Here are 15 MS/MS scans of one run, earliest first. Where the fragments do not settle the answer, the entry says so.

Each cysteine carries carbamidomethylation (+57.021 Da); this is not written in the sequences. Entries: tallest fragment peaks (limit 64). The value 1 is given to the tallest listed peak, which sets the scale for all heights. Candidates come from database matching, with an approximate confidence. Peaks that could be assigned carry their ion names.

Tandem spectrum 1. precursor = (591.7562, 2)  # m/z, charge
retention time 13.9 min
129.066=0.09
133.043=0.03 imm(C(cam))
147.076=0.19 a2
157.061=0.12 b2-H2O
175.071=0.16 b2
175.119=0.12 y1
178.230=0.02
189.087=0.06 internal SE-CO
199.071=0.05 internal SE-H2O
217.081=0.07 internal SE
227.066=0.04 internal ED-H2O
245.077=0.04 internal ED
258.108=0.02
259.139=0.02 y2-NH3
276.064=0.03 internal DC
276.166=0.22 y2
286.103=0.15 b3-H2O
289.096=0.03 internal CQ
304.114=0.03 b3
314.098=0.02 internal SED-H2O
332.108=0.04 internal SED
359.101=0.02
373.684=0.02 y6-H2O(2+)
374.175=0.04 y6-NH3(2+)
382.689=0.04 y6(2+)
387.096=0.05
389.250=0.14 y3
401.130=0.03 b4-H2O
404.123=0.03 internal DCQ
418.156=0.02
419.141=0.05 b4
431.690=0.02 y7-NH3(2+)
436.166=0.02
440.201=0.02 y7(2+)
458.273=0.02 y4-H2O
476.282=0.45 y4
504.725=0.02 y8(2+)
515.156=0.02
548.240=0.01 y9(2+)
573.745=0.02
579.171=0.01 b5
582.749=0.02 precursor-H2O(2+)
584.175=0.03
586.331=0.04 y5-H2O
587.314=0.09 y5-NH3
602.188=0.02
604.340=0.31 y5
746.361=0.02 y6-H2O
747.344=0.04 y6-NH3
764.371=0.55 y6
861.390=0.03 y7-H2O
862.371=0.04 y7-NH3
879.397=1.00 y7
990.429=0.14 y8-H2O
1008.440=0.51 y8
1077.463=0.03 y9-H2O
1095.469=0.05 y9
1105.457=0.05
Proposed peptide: SSEDCQSLTR (99%)

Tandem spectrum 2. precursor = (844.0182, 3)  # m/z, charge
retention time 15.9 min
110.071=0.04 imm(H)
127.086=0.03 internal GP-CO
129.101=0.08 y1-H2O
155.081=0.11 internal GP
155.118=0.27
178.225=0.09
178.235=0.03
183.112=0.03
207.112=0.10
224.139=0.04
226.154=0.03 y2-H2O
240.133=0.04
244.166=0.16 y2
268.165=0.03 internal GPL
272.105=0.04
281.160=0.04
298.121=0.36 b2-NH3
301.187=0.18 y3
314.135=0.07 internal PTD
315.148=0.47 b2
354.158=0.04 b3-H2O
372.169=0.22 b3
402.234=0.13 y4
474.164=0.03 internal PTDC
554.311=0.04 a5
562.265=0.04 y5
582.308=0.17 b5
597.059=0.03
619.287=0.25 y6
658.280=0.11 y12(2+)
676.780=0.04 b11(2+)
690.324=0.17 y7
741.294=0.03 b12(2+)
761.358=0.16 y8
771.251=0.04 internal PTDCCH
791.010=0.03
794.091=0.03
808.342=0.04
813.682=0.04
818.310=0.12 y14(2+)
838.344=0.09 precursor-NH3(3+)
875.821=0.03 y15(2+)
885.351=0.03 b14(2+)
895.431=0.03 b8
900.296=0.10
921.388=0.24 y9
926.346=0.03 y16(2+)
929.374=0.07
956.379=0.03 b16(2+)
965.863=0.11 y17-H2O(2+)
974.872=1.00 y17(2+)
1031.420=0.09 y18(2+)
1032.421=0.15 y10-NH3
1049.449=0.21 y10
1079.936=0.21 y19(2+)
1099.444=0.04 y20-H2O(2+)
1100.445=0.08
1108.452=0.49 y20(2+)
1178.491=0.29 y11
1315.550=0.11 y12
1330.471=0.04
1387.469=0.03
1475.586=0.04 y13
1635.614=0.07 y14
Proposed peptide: [+26.0157]-CKGPLPTDCCHEQCAAGCTGPK (65%)

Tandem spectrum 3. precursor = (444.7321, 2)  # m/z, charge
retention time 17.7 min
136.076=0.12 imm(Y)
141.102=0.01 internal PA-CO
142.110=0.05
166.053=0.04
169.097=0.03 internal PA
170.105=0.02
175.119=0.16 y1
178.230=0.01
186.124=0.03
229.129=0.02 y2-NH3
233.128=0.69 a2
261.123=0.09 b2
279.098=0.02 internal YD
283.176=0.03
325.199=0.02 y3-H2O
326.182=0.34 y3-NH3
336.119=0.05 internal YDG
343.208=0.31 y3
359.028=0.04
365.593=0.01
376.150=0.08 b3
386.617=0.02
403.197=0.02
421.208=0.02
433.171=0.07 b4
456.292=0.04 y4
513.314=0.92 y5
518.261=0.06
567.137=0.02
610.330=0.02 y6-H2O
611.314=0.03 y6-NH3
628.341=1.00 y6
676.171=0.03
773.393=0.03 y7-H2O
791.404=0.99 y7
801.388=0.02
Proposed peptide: PYDGIPAR (99%)

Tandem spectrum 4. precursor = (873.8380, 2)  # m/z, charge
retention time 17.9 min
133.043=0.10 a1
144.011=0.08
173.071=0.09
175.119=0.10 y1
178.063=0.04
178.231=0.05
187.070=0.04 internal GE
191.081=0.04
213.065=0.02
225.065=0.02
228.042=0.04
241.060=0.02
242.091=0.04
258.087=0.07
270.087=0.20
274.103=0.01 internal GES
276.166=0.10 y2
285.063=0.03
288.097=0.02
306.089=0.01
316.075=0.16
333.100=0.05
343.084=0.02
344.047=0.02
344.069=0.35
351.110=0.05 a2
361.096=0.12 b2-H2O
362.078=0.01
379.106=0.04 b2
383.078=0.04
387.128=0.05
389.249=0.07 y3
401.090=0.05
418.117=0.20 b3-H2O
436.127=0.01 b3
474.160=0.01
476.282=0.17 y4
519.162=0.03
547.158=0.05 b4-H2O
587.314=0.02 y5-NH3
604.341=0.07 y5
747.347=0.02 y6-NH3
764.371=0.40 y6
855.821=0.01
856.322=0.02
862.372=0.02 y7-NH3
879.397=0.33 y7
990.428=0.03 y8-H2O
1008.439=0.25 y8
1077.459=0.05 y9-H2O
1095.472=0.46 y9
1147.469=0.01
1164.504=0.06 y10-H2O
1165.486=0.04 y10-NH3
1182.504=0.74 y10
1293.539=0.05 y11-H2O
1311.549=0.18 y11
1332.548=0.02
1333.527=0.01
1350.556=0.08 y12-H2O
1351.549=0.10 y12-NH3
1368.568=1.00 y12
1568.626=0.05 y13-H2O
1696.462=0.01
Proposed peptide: CW[+31.9898]GESSEDCQSLTR (90%)

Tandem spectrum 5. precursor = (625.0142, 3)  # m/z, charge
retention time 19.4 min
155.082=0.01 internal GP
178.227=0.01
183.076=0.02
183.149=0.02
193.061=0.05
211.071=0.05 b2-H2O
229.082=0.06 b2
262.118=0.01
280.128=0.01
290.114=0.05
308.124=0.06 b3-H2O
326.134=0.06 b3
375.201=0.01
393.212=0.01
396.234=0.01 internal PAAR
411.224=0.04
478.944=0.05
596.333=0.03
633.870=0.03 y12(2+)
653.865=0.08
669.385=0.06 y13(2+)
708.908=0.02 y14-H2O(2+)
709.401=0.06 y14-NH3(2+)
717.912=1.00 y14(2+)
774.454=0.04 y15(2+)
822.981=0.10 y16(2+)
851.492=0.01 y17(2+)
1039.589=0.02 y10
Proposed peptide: [+42.0106]-EGPLPAARPAGATLERPK (35%)

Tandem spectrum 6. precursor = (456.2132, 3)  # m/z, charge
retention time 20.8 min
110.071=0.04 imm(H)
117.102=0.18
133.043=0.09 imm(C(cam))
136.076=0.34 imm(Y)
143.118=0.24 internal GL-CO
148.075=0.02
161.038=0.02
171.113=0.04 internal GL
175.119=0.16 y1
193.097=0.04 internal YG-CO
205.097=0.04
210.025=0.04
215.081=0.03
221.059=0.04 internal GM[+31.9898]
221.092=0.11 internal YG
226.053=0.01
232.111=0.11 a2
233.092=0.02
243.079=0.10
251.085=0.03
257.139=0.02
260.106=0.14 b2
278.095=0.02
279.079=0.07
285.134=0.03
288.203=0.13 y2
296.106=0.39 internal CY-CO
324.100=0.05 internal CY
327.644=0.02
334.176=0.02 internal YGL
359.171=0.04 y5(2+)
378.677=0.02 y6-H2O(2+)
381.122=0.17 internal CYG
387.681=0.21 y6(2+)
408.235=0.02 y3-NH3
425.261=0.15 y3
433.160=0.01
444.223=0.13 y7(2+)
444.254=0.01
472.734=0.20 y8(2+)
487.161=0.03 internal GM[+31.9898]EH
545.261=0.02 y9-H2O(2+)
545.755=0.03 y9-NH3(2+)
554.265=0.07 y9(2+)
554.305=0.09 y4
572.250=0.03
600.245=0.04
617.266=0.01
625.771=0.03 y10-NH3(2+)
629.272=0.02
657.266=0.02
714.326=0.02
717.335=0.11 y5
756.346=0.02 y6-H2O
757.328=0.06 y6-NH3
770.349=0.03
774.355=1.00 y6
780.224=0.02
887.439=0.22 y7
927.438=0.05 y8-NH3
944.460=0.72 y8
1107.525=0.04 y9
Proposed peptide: VCYGLGM[+31.9898]EHLR (90%)

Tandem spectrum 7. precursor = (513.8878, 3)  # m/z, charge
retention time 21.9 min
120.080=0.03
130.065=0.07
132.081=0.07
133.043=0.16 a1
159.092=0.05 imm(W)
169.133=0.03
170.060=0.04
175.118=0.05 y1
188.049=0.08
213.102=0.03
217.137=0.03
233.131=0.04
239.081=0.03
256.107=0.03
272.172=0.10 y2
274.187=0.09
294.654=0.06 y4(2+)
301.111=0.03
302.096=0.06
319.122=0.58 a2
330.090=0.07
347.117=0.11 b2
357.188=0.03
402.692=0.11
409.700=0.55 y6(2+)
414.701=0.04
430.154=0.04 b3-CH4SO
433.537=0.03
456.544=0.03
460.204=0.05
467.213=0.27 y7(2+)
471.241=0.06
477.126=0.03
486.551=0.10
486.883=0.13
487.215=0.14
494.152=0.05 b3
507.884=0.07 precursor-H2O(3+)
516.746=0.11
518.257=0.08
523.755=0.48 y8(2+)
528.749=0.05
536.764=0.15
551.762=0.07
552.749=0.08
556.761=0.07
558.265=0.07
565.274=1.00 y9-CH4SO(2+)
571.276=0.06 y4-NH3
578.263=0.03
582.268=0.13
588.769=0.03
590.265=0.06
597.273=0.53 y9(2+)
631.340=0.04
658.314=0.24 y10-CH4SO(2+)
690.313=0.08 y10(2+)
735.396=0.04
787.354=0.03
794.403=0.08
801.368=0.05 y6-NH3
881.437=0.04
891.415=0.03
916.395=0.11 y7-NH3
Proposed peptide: CWM[+15.9949]IDSE[+14.0157]CRPR (85%)

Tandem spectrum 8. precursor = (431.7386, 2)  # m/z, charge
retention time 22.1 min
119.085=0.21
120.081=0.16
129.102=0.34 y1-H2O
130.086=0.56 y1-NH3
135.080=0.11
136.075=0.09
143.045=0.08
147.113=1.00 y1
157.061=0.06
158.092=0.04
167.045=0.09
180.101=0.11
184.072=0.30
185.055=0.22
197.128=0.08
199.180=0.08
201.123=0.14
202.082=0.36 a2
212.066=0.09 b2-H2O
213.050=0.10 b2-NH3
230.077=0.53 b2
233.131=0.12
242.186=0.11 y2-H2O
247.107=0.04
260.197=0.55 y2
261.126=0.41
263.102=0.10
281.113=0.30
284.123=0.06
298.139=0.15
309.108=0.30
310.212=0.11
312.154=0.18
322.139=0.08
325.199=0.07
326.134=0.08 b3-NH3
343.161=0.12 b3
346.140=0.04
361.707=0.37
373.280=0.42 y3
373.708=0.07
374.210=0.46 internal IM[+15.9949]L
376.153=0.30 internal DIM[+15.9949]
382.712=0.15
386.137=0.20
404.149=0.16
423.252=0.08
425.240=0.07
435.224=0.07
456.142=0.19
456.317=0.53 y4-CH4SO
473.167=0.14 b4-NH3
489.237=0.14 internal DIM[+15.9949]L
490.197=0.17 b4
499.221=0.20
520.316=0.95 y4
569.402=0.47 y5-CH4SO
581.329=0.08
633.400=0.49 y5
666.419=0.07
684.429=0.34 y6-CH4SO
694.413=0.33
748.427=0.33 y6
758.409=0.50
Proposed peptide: NDIM[+15.9949]LIK (99%)

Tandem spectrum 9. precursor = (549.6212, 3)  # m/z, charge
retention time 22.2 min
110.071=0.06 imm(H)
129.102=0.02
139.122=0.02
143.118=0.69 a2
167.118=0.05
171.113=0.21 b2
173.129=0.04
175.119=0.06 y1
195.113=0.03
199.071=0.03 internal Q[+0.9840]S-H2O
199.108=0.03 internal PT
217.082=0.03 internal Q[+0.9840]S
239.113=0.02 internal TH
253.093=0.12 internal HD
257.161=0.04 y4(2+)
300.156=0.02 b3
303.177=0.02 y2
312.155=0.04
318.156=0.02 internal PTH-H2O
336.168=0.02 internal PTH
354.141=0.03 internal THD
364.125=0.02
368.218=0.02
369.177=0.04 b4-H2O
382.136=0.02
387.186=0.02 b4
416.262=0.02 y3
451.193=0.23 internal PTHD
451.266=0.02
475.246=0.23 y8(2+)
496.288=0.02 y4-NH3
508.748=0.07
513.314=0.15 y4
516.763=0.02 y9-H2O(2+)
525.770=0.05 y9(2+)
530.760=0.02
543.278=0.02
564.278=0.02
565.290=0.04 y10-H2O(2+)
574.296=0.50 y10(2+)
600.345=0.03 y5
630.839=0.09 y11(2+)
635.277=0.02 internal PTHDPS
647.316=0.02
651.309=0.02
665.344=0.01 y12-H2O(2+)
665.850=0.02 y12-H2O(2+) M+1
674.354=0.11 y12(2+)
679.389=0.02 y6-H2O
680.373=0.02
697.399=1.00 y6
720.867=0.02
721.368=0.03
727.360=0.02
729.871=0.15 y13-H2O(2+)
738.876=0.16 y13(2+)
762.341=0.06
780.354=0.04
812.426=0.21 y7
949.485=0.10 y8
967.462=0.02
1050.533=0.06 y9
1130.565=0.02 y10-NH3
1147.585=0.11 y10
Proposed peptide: GLQ[+0.9840]SLPTHDPSPLQR (99%)

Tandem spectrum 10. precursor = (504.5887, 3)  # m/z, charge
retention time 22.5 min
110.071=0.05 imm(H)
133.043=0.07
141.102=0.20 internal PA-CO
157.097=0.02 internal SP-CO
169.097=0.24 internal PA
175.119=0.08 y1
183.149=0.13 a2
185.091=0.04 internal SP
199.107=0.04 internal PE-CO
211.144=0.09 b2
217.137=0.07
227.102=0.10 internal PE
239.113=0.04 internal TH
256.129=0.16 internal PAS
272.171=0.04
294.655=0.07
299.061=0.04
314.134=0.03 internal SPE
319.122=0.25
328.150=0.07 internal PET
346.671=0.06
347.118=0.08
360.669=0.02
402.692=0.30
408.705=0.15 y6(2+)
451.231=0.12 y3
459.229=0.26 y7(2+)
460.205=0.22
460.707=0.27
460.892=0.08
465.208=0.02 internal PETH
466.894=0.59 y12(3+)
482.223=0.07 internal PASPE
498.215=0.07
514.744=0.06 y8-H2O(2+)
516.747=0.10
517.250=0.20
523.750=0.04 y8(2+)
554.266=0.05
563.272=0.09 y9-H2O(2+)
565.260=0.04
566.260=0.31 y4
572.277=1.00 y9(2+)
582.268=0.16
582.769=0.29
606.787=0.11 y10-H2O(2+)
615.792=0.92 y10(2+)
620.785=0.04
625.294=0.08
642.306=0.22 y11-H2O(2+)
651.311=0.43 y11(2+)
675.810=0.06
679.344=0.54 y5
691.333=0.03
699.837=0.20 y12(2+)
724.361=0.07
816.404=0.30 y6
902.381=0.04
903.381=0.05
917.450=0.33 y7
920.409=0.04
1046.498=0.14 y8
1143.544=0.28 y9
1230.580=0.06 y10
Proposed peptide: LPASPETHLDM[+31.9898]LR (90%)

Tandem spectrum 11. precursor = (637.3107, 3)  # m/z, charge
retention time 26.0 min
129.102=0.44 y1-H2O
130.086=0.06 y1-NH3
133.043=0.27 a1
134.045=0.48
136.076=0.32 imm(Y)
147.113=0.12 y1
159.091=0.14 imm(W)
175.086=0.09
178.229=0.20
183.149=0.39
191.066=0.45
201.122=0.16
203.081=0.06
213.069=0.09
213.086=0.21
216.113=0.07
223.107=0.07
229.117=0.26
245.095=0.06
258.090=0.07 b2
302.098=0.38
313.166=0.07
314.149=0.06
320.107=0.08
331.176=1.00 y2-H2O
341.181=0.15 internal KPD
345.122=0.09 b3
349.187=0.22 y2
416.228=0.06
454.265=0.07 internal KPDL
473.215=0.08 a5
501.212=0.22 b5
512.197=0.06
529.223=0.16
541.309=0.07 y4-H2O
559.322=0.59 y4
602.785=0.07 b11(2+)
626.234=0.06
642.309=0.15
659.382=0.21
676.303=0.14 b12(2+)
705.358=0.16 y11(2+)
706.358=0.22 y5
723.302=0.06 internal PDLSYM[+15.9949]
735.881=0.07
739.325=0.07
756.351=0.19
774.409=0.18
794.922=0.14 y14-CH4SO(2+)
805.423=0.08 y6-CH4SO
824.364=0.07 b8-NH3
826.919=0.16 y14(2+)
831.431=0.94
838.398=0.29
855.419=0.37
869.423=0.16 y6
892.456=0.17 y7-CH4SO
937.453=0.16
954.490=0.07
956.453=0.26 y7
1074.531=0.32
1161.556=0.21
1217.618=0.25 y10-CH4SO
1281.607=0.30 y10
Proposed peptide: CPSGVKPDLSYM[+15.9949]PIW[+15.9949]K (75%)

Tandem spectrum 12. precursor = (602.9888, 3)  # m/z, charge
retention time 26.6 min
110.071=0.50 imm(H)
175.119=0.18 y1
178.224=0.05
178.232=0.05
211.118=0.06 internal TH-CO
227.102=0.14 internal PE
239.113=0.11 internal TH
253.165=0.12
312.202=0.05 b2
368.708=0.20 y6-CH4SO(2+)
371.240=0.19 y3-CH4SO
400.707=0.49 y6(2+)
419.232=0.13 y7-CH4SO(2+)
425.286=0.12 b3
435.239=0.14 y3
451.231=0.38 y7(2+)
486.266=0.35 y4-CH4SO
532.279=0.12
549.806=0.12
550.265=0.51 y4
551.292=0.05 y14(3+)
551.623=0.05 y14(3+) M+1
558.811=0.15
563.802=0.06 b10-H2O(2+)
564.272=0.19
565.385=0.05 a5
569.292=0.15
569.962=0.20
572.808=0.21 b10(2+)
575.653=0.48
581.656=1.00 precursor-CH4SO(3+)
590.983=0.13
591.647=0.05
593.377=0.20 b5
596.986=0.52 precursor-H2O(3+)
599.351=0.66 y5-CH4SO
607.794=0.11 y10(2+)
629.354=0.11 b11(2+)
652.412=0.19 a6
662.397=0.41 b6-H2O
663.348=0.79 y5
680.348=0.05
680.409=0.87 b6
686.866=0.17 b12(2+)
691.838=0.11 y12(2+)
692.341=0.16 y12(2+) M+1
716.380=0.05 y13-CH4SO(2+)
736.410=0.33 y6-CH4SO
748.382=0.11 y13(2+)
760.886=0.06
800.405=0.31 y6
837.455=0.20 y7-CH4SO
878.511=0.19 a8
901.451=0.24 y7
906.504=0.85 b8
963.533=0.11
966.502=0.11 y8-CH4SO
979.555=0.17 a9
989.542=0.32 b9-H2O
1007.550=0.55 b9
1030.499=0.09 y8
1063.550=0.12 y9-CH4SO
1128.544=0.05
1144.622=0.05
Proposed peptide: [+42.0106]-LRLPASPETHLDM[+15.9949]LR (65%)

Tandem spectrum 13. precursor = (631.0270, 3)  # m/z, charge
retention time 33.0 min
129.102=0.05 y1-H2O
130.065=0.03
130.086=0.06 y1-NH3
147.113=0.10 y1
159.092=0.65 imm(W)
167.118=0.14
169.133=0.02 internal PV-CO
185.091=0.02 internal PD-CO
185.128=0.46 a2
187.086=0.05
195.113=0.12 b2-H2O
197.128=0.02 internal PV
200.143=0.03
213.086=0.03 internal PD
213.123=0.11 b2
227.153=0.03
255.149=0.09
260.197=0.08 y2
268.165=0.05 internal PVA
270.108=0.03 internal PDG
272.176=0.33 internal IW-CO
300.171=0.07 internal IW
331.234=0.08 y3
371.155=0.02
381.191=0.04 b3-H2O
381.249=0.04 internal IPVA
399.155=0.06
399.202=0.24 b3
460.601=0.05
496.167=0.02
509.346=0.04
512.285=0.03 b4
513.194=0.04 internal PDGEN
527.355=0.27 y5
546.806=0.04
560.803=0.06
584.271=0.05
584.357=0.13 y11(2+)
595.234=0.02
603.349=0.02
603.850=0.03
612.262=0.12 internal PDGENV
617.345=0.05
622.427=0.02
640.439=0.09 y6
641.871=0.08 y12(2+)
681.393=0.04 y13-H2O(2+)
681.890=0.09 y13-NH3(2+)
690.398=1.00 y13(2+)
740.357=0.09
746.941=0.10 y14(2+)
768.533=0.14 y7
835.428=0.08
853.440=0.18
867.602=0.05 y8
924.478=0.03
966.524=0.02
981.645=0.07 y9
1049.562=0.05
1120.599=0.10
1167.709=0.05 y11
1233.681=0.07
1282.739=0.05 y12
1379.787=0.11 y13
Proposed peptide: [+42.0106]-GIWIPDGENVKIPVAIK (80%)

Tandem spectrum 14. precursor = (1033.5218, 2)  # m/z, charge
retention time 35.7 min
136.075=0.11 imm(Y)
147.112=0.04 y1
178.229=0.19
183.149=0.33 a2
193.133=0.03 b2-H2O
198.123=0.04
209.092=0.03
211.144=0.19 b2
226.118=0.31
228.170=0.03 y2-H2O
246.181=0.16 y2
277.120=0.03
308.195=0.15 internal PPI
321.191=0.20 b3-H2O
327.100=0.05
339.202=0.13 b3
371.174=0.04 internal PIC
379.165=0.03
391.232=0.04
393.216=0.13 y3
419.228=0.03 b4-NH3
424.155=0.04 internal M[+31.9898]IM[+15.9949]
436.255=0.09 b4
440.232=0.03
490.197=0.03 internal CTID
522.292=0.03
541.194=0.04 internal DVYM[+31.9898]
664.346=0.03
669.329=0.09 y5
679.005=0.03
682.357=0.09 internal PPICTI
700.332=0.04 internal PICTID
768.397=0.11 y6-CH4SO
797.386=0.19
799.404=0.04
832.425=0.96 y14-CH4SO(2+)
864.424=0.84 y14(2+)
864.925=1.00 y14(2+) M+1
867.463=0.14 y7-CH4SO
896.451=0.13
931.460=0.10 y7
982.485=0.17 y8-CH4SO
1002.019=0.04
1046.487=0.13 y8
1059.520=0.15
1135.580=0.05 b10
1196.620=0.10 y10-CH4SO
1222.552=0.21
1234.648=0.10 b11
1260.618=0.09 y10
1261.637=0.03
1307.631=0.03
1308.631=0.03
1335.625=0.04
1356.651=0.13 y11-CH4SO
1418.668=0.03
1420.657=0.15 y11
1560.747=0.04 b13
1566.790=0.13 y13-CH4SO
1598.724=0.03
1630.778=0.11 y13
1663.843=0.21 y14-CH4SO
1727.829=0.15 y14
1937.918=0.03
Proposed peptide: LPQPPICTIDVYM[+31.9898]IM[+15.9949]VK (90%)

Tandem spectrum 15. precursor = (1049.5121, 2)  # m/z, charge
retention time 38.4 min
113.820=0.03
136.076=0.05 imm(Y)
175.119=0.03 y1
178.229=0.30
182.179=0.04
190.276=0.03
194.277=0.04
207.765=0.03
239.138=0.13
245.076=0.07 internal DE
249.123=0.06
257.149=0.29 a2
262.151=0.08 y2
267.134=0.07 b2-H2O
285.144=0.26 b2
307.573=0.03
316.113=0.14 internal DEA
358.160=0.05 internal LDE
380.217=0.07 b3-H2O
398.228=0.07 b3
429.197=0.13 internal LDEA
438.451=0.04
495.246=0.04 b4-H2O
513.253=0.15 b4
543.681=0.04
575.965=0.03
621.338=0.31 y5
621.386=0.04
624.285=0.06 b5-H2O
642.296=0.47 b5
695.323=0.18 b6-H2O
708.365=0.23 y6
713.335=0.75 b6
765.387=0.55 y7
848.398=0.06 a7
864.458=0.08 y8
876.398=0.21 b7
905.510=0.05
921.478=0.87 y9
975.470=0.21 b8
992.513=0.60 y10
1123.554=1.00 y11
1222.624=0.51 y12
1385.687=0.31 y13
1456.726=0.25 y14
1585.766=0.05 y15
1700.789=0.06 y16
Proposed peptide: [+42.0106]-EILDEAYVMAGVGSPYVSR (85%)

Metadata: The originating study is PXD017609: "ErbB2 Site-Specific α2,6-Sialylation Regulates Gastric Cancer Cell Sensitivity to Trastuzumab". The biological source of the sample is Homo sapiens. Sample conditions: material: ErbB2 immunoprecipitate, gel band. Enzymatic digestion was performed using trypsin. Fragment spectra were generated by HCD and measured on Orbitrap Fusion.